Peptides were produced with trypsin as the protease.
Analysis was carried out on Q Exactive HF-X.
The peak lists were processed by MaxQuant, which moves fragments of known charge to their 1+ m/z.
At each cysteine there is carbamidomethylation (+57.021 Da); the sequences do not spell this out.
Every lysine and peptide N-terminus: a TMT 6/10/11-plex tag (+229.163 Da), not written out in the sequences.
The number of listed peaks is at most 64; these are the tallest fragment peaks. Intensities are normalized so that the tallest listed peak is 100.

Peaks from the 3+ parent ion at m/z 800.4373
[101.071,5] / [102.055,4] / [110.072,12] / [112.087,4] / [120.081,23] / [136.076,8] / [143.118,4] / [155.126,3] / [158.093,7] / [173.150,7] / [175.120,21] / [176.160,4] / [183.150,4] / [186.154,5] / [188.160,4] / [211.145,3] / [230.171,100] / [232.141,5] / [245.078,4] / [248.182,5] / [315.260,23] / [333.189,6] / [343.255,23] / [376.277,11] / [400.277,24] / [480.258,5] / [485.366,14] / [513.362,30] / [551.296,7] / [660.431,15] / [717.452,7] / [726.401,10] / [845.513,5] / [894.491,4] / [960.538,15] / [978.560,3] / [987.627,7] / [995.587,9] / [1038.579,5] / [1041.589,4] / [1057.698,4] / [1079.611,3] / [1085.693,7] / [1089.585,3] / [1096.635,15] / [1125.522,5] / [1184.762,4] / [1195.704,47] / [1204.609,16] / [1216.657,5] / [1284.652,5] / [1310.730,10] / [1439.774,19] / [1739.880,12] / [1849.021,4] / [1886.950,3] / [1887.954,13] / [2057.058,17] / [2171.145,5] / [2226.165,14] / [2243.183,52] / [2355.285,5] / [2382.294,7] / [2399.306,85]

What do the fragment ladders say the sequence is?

The precursor at m/z 800.4373, charge 3+, has a neutral mass of 2398.290 Da.

From the C-terminus, the y series, with water plus one proton (19.018) as its origin:
y1 175.120: +156.102 = R
y2 232.141: +57.021 = G
y3 333.189: +101.048 = T
y4 480.258: +147.069 = F
y5 551.296: +71.038 = A
y7 995.587: +444.291 = maybe K(+229.16) + S; order not shown
y8 1096.635: +101.048 = T
y9 1195.704: +99.069 = V
y10 1310.730: +115.026 = D
y11 1439.774: +129.044 = E
y? 1739.880: +300.106 = maybe H + Y, or N + W; order not shown
y? 1886.950: +147.070 = F
y? 2057.058: +170.108 = maybe A + V, or G + L/I; order not shown
MH+ exceeds the last y ion by 342.24, corresponding to L/I with the terminal +229.16

b fragments, read from the N-terminus, starting with one proton (1.007):
b1 343.255: +342.248 = L/I with the terminal +229.16
b2 400.277: +57.022 = G
b3 513.362: +113.085 = L/I
b4 660.431: +147.069 = F
b5 717.452: +57.021 = G
b6 845.513: +128.061 = Q
b7 960.538: +115.025 = D
b8 1089.585: +129.047 = E
b9 1204.609: +115.024 = D
b? 1849.021: +644.412 = an open gap

Sequence with mass gaps: LGLFGQDEDVT<444.291>AFTGR. L stands for leucine or isoleucine, which have the same mass.

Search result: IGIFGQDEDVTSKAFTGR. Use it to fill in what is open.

444.291: SK[TMT6plex], 444.290 by calculation
Peptide mass: 2398.290 Da (calculated).

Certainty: confident, 99%
Annotated peaks: 175.120 [y1], 232.141 [y2], 333.189 [y3], 480.258 [y4], 551.296 [y5], 995.587 [y7], 1096.635 [y8], 1195.704 [y9], 1310.730 [y10], 1439.774 [y11], 1739.880 [y14], 1886.950 [y15], 2057.058 [y17], 343.255 [b1], 400.277 [b2], 513.362 [b3], 660.431 [b4], 717.452 [b5], 845.513 [b6], 960.538 [b7], 1089.585 [b8], 1204.609 [b9], 1849.021 [b13], 158.093 [y1-NH3], 978.560 [y7-NH3], 1079.611 [y8-NH3], 315.260 [a1], 485.366 [a3], 2399.306 [precursor], 245.078 [int(DE)], 101.071 [immonium Q], 102.055 [immonium E], 112.087 [immonium R-NH3], 120.081 [immonium F], 230.171 [cleaved tag]